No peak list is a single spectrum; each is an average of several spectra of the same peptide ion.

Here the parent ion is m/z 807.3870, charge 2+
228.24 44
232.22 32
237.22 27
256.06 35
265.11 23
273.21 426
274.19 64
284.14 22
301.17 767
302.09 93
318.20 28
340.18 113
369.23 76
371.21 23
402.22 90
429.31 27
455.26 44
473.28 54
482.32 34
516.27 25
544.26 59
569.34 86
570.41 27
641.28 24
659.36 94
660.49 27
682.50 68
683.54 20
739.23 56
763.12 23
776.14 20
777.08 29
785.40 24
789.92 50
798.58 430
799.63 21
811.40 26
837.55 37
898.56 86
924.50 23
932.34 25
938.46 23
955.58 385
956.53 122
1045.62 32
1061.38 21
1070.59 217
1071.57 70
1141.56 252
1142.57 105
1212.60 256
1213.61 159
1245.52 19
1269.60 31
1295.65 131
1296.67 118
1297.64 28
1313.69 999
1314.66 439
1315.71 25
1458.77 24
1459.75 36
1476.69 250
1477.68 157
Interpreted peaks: 232.22 y2; 273.21 a2; 284.14 b2-NH3; 301.17 b2; 369.23 y3; 402.22 b3; 455.26 b4-H2O; 473.28 b4; 482.32 y4; 516.27 a5; 544.26 b5; 569.34 y5; 570.41 y5 13C; 641.28 b6-H2O; 659.36 b6; 660.49 b6 13C; 682.50 y6; 683.54 y6 13C; 785.40 b8-H2O; 798.58 precursor-H2O++; 811.40 y7; 898.56 y8; 932.34 b9; 938.46 y9-NH3; 955.58 y9; 956.53 y9 13C; 1045.62 b10; 1070.59 y10; 1071.57 y10 13C; 1141.56 y11; 1142.57 y11 13C; 1212.60 y12; 1213.61 y12 13C; 1245.52 b12; 1295.65 y13-H2O; 1313.69 y13; 1314.66 y13 13C; 1458.77 y14-H2O; 1459.75 y14-NH3; 1476.69 y14; 1477.68 y14 13C
Candidates, best first: {"HYTAADGSEISLHGR": 0.99}
Modified residues: none
Elemental formula: C68H104N22O24
Share of listed intensity explained: 87%
Protein's organism: Escherichia coli
Stretches of unproven order: G14-R15

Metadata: organism=Escherichia coli. The experiment used HCD for fragmentation. Fragments were measured at unit resolution, so match them within 0.5 m/z.